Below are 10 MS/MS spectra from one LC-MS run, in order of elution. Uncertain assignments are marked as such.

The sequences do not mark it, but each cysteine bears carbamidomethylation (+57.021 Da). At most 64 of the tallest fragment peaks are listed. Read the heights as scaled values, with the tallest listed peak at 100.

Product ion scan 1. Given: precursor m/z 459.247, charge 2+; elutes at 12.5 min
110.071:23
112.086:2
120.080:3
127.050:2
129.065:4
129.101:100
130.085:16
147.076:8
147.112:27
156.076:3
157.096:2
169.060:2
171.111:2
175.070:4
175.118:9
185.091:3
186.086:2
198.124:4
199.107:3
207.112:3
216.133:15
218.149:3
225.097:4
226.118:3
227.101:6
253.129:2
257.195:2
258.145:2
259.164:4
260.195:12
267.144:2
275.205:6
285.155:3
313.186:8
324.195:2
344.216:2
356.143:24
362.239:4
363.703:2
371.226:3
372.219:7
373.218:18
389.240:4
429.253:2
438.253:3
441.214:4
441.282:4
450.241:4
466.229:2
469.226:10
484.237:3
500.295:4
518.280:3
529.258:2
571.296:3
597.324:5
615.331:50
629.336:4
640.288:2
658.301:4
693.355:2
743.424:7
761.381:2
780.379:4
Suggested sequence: SSKPEEIK
P(correct): 99%
Alternative assignments: nothing close
Matched intensity: 64%
Marked peaks:
129.10 → y1-H2O
130.09 → y1-NH3
147.08 → a2
147.11 → y1
175.07 → b2
260.20 → y2
285.16 → b3-H2O
313.19 → SKP internal
356.14 → PEE internal
363.70 → y6-NH3²⁺
371.23 → y3-H2O
372.22 → y6²⁺
389.24 → y3
450.24 → precursor-H2O²⁺
469.23 → PEEI internal
484.24 → KPEE internal
518.28 → y4
529.26 → b5
597.32 → y5-H2O
615.33 → y5
640.29 → b6-H2O
658.30 → b6
743.42 → y6

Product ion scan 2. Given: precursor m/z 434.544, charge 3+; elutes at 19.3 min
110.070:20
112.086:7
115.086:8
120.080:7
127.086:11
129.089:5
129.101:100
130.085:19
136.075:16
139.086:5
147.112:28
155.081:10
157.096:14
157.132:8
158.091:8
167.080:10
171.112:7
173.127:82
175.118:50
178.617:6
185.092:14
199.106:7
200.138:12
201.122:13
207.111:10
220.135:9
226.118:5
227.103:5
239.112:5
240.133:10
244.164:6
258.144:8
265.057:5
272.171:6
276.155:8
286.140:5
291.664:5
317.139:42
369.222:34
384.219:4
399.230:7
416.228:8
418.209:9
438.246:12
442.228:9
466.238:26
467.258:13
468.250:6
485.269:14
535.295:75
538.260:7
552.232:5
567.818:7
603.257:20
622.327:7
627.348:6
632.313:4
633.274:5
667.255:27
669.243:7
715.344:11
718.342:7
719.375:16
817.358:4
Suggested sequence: AKSPTPSPS[Phospho]PPR
P(correct): 99%
Alternative assignments: nothing close
Matched intensity: 35%
Marked peaks:
112.09 → imm(R-NH3)
158.09 → y1-NH3
175.12 → y1
200.14 → b2
272.17 → y2
286.14 → SPT internal
291.66 → b6²⁺
317.14 → y5²⁺
369.22 → y3
384.22 → b4
438.25 → y4-H3PO4
467.26 → b5-H2O
468.25 → b5-NH3
485.27 → b5
535.30 → y5-H3PO4
622.33 → y6-H3PO4
633.27 → y5
719.38 → y7-H3PO4
817.36 → y7

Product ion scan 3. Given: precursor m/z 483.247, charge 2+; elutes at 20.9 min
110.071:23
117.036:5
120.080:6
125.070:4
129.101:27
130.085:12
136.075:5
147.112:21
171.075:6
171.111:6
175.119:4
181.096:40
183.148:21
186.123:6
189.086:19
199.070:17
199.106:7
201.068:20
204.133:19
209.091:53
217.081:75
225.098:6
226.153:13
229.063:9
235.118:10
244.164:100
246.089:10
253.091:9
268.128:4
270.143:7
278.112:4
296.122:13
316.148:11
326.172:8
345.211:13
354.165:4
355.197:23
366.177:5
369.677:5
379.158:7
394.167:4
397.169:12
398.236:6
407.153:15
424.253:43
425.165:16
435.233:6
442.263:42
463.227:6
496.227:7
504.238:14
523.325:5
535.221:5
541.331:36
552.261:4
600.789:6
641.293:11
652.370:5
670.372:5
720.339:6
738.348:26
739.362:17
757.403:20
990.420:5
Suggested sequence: [Glu->pyro-Glu]-EPSEVPTPK
P(correct): 75%
Alternative assignments: something else (confidence 25%)
Marked peaks:
129.10 → y1-H2O
130.09 → y1-NH3
147.11 → y1
171.11 → PT-CO internal
181.10 → a2
189.09 → SE-CO internal
199.07 → SE-H2O internal
199.11 → PT internal
209.09 → b2
217.08 → SE internal
226.15 → y2-H2O
244.16 → y2
268.13 → a3
278.11 → b3-H2O
296.12 → b3
316.15 → SEV internal
345.21 → y3
397.17 → a4
407.15 → b4-H2O
424.25 → y4-H2O
425.17 → b4
442.26 → y4
523.33 → y5-H2O
541.33 → y5
670.37 → y6
757.40 → y7

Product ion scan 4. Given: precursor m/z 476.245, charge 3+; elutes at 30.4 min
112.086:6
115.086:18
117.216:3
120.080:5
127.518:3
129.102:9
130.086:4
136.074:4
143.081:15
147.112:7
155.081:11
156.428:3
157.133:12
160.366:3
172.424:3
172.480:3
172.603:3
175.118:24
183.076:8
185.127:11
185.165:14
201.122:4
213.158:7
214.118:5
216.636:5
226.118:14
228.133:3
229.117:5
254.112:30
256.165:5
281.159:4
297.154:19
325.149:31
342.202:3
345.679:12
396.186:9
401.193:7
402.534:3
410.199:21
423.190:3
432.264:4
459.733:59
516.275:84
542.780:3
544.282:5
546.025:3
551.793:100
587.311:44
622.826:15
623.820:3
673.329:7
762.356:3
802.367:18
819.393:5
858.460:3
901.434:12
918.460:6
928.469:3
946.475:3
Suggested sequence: [Glu->pyro-Glu]-EAAAALVEEETRR
P(correct): 75%
Alternative assignments: something else (confidence 25%)
Marked peaks:
112.09 → imm(R-NH3)
115.09 → AA-CO internal
143.08 → AA internal
155.08 → a2
157.13 → AL-CO internal
175.12 → y1
183.08 → b2
185.13 → AL internal
185.17 → LV-CO internal
201.12 → VE-CO internal
213.16 → LV internal
214.12 → AAA internal
216.64 → y3²⁺
226.12 → a3
229.12 → VE internal
254.11 → b3
256.17 → AAL internal
281.16 → y4²⁺
297.15 → a4
325.15 → b4
342.20 → LVE internal
345.68 → y5²⁺
396.19 → b5
401.19 → y6-H2O²⁺
410.20 → y6²⁺
432.26 → y3
459.73 → y7²⁺
516.28 → y8²⁺
544.28 → y4-NH3
551.79 → y9²⁺
587.31 → y10²⁺
622.83 → y11²⁺
673.33 → y5-NH3
802.37 → y6-NH3
819.39 → y6
901.43 → y7-NH3
918.46 → y7

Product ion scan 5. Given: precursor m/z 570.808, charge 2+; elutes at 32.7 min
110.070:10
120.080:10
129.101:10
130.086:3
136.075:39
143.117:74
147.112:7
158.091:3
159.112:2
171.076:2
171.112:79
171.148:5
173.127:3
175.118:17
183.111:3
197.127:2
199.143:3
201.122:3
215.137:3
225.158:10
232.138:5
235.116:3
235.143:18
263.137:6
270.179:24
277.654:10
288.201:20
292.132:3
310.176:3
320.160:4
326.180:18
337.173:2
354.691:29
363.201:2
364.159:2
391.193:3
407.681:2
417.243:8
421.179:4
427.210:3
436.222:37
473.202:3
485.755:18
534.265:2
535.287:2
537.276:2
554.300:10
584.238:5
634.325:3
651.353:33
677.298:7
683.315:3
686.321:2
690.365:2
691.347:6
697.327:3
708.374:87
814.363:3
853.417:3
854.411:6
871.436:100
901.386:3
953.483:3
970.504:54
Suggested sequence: AVVYGPHEIR
P(correct): 99%
Alternative assignments: nothing close
Matched intensity: 86%
Marked peaks:
110.07 → imm(H)
136.08 → imm(Y)
143.12 → a2
158.09 → y1-NH3
171.11 → b2
171.15 → VV-CO internal
175.12 → y1
199.14 → VV internal
235.12 → PH internal
235.14 → VY-CO internal
263.14 → VY internal
270.18 → b3
288.20 → y2
320.16 → VYG internal
326.18 → y5²⁺
354.69 → y6²⁺
364.16 → PHE internal
417.24 → y3
421.18 → GPHE internal
427.21 → b8²⁺
436.22 → y7²⁺
485.76 → y8²⁺
535.29 → y9²⁺
537.28 → y4-NH3
554.30 → y4
634.33 → y5-NH3
651.35 → y5
690.37 → y6-H2O
691.35 → y6-NH3
708.37 → y6
853.42 → b8
854.41 → y7-NH3
871.44 → y7
953.48 → y8-NH3
970.50 → y8

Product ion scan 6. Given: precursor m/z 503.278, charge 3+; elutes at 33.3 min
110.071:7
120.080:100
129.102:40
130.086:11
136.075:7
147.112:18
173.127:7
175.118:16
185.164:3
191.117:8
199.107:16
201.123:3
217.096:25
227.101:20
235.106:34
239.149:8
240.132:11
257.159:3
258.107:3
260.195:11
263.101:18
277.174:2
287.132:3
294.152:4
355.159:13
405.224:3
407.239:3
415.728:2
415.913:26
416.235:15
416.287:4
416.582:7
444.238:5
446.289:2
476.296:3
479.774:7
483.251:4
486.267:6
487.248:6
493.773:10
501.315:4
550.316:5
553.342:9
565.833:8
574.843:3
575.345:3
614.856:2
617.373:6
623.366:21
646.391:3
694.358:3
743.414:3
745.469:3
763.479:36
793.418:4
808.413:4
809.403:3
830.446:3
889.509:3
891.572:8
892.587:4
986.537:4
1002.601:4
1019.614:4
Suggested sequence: FDPEQKPLHGVLK
P(correct): 99%
Alternative assignments: nothing close
Matched intensity: 69%
Marked peaks:
110.07 → imm(H)
120.08 → imm(F)
129.10 → y1-H2O
130.09 → y1-NH3
147.11 → y1
199.11 → PE-CO internal
227.10 → PE internal
235.11 → a2
257.16 → QK internal
258.11 → EQ internal
260.20 → y2
263.10 → b2
277.17 → y5²⁺
294.15 → HGV internal
355.16 → PEQ internal
405.22 → PLHG internal
407.24 → LHGV internal
415.91 → y11³⁺
416.29 → y4
446.29 → y8²⁺
476.30 → KPLH internal
483.25 → PEQK internal
553.34 → y5
565.83 → y10-H2O²⁺
574.84 → y10²⁺
575.35 → y10²⁺ 13C
614.86 → y11-NH3²⁺
617.37 → PLHGVL internal
623.37 → y11²⁺
763.48 → y7
891.57 → y8
1002.60 → y9-NH3

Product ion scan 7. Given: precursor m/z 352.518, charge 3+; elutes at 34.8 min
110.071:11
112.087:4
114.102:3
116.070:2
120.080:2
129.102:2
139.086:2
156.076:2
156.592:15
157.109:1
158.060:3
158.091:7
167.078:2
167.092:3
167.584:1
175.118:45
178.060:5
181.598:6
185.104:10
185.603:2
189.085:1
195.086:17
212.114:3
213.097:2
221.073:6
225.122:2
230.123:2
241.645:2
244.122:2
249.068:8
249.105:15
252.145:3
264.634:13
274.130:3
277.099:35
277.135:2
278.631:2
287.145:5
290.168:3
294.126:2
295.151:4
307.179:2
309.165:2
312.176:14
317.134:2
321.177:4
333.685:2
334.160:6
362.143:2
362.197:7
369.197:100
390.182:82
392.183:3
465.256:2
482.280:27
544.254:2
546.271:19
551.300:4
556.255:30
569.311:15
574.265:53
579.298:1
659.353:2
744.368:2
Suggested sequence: no confident match

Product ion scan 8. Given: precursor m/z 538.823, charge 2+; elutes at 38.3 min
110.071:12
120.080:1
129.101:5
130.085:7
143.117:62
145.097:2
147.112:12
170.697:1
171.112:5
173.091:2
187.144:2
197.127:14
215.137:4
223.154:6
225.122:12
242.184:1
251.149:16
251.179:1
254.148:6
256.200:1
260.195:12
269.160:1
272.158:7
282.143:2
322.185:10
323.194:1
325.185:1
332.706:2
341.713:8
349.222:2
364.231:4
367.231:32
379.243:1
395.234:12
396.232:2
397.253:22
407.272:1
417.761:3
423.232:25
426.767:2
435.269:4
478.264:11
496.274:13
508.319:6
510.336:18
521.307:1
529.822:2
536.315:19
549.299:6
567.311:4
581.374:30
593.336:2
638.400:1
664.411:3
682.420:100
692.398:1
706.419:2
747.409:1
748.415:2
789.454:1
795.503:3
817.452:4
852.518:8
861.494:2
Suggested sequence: [Glu->pyro-Glu]-ELGITALHIK
P(correct): 75%
Alternative assignments: something else (confidence 25%)
Marked peaks:
110.07 → imm(H)
129.10 → y1-H2O
130.09 → y1-NH3
143.12 → LG-CO internal
145.10 → TA-CO internal
147.11 → y1
171.11 → LG internal
173.09 → TA internal
187.14 → IT-CO internal
197.13 → a2
215.14 → IT internal
223.15 → LH-CO internal
225.12 → b2
242.18 → y2-H2O
251.15 → LH internal
254.15 → a3
260.20 → y2
272.16 → GIT internal
282.14 → b3
322.19 → ALH internal
332.71 → y6-H2O²⁺
341.71 → y6²⁺
364.23 → LHI internal
379.24 → y3-H2O
397.25 → y3
417.76 → y8-H2O²⁺
423.23 → TALH internal
426.77 → y8²⁺
435.27 → ALHI internal
478.26 → b5-H2O
496.27 → b5
510.34 → y4
529.82 → precursor-H2O²⁺
549.30 → b6-H2O
567.31 → b6
581.37 → y5
664.41 → y6-H2O
682.42 → y6
789.45 → a8
795.50 → y7
817.45 → b8
852.52 → y8

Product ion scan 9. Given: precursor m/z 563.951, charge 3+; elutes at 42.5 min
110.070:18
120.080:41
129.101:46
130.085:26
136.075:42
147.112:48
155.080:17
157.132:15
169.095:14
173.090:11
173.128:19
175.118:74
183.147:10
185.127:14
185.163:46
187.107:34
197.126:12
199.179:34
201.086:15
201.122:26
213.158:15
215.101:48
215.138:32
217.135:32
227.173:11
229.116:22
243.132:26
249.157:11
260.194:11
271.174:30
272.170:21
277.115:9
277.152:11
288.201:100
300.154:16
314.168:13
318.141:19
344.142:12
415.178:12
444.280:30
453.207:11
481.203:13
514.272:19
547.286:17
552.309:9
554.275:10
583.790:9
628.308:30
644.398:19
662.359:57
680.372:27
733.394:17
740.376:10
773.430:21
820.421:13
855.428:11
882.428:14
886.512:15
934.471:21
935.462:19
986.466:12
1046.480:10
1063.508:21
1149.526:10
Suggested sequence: VDVEALENSAGAT[Dehydrated]YIR
P(correct): 40%
Alternative assignments: VDVEALENS[Dehydrated]AGATYIR (confidence 5%); something else (confidence 55%)
Marked peaks for the first candidate:
136.08 → imm(Y)
175.12 → y1
187.11 → a2
215.10 → b2
271.17 → y2-NH3
288.20 → y2
300.15 → VEA internal
314.17 → b3
318.14 → AT[Dehydrated]Y internal
344.14 → DVE internal
415.18 → DVEA internal
662.36 → y6
733.39 → y7
820.42 → y8
934.47 → y9
1046.48 → y10-NH3
1063.51 → y10

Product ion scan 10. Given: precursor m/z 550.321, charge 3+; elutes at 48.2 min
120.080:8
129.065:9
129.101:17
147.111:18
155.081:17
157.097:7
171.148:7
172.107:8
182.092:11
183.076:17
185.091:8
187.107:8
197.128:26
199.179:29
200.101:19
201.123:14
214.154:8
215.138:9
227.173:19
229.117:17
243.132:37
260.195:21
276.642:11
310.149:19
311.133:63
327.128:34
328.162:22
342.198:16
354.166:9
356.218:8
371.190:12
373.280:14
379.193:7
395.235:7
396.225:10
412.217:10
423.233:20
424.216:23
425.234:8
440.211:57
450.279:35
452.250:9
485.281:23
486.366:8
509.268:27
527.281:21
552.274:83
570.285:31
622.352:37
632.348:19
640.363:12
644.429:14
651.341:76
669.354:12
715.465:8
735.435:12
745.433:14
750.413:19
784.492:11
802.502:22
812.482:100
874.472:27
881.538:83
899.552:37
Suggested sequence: no peptide assigned

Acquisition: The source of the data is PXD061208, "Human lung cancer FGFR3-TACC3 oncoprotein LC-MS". The sample is from Homo sapiens. The study looks for interaction partners that may mediate oncogenesis driven by the FGFR3-TACC3 fusion in lung cancer. FLAG immunoprecipitates from A549 cells expressing FGFR3 or one of two FGFR3-TACC3 fusion variants (FTS, FTL) were analysed by label-free quantitative proteomics. Experimental condition: strain: A549; material: cell lysate immunoprecipitate; extract: anti-FLAG immunoprecipitation. Digestion: trypsin. The instrument in this experiment was Orbitrap Exploris 480; ions were fragmented by HCD.